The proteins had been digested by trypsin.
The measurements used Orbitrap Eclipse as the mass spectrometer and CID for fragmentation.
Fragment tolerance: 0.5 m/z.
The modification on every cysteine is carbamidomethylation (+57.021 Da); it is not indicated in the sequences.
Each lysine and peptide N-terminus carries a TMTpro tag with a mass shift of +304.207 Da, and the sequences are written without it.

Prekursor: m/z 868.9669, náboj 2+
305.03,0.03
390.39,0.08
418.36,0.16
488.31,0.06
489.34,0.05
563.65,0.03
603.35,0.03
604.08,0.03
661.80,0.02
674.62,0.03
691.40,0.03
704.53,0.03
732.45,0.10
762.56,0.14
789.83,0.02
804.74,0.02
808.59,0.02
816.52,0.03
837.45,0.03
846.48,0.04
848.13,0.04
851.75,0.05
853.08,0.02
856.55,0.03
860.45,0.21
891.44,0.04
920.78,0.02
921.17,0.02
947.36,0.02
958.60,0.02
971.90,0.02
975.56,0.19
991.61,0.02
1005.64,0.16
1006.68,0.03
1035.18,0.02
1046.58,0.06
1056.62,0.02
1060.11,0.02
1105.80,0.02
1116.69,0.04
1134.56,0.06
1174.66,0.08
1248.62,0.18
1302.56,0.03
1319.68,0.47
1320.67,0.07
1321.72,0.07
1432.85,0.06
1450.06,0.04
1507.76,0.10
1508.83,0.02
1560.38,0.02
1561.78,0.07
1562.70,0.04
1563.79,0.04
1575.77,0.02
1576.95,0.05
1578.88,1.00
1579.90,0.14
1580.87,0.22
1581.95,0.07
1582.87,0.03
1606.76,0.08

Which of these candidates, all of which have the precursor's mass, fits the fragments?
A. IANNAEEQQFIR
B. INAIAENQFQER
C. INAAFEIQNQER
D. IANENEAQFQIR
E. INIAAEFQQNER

Candidate D.

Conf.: high, 99%
Identified fragments:
a1	390.39
b1	418.36
b2	489.34
b3	603.35
y5	691.40
a4	704.53
b4	732.45
y6	762.56
b5	846.48
y7	891.44
b6-NH3	958.60
b6	975.56
y8	1005.64
y8 isotope	1006.68
b7	1046.58
y9-H2O	1116.69
y9	1134.56
b8	1174.66
y10	1248.62
y11-NH3	1302.56
y11	1319.68
y11 isotope	1320.67
b9	1321.72
b10-NH3	1432.85